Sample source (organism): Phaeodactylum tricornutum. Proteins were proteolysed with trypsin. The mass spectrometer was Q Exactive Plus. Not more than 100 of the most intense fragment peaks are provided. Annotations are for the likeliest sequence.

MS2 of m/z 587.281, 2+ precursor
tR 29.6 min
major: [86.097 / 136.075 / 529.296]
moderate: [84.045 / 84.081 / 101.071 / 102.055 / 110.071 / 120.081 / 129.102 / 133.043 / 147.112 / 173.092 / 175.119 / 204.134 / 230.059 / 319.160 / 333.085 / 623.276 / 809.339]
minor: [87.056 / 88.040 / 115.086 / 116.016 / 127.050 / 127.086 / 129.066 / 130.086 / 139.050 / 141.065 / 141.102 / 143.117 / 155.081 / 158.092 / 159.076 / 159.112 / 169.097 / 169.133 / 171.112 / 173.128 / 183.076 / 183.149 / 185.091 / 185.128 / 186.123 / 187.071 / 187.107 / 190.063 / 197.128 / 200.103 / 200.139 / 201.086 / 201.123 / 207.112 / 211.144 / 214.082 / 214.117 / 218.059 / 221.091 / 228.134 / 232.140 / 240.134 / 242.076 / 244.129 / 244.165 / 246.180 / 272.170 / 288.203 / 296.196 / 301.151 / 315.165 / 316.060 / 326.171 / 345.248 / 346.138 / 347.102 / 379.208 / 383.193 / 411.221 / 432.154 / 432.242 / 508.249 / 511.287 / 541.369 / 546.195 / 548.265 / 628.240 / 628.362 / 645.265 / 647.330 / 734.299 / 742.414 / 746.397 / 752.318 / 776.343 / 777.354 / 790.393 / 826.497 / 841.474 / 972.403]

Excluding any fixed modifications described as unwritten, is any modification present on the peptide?
Yes. Modification list: carbamidomethylation on the N-terminus and carbamidomethylation on C1.

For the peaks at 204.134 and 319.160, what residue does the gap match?
Here the gap is 115.026, a match for aspartate (D) with its residue mass of 115.027.

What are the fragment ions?
y1+: 147.112
y2+: 204.134
y3+: 319.160
y4+: 432.242
y5+: 529.296
y6+: 628.362
y7+: 742.414
y8+: 841.474
b1+: 218.059
b2+: 333.085
b3+: 432.154
b4+: 546.195
b5+: 645.265
y1-H2O+: 129.102
y1-NH3+: 130.086
y2-H2O+: 186.123
y2-NH3+: 187.107
y3-H2O+: 301.151
y5-H2O+: 511.287
b5-NH3+: 628.240
a1+: 190.063
internal PLD: 326.171
internal PLDG: 383.193
immonium K-NH3: 84.081
immonium L/I: 86.097
immonium N: 87.056
immonium D: 88.040
immonium C(cam): 133.043

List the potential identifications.
[Carbamidomethyl]-C[Carbamidomethyl]DVNVPLDGK
Posterior probability: 85%
Next best: C[Carbamidomethyl]D[Carbamidomethyl]VNVPLDGK [5%]

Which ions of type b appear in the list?
b1, b2, b3, b4 and b5.

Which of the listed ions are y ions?
y1, y2, y3, y4, y5, y6, y7 and y8.

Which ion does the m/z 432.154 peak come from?
Peak m/z 432.154 -> b3+: the first 3 residues (CDV), charge 1+.

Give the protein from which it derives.
Phosphoglycerate kinase (PGK1, Q9M7P7), residues 63 to 72.